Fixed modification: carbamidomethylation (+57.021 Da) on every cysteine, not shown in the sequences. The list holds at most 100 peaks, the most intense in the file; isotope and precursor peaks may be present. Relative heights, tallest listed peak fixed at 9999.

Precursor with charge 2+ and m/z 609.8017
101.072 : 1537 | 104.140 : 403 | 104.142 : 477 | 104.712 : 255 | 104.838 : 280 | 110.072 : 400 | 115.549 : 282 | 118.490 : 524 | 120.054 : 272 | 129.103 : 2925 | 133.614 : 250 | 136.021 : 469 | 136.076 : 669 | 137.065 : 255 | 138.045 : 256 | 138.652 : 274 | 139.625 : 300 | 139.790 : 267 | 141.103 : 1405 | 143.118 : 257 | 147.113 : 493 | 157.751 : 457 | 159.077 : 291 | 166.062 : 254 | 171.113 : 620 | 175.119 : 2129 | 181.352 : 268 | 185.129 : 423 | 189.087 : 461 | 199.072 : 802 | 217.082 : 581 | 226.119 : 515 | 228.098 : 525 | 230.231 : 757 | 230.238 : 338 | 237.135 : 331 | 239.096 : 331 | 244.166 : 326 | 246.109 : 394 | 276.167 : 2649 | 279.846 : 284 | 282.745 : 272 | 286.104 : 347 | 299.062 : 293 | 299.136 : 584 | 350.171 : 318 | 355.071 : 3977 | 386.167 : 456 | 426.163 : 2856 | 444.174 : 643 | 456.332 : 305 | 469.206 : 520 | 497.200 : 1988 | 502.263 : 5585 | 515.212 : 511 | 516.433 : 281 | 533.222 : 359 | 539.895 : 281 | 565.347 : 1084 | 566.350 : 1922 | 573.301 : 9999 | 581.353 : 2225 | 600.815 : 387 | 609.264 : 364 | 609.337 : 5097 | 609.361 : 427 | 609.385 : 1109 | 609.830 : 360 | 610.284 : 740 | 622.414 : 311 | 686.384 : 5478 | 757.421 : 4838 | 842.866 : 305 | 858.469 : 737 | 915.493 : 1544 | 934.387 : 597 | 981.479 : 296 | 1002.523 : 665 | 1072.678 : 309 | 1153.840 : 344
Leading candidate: ESSGTAIAPETR (secure)
Formula: C49H83N15O21 | Monoisotopic mass: 1217.5888 Da | Mass error: +0.0 ppm | Intensity explained: 47% | Protein: NEDD4-like E3 ubiquitin-protein ligase WWP2 (Wwp2, Q9DBH0) | Position in protein: 167-178 | Species: Mus musculus
Annotated peaks:
- y(1) +R, 175.119
- y(2) +T, 276.167
- y(4) +PE, 502.263
- y(5) +A, 573.301
- y(6) +I, 686.384
- y(7) +A, 757.421
- y(8) +T, 858.469
- y(9) +G, 915.493
- y(10) +S, 1002.523
- b(2) +ES, 217.082
- b(6), 533.222
- b(2)-H2O, 199.072
- b(3)-H2O, 286.104
- b(5)-H2O, 444.174
- b(6)-H2O, 515.212
- a(2), 189.087
- int(GT), 159.077
- int(AI), 185.129
- int(SGT-H2O), 228.098
- int(SGT), 246.109

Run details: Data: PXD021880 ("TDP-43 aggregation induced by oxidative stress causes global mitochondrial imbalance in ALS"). Species sampled: Mus musculus. The protease used was trypsin. Instrument: Q Exactive HF. Multiply charged fragments may be listed at their singly charged m/z, since the data were charge-deconvoluted.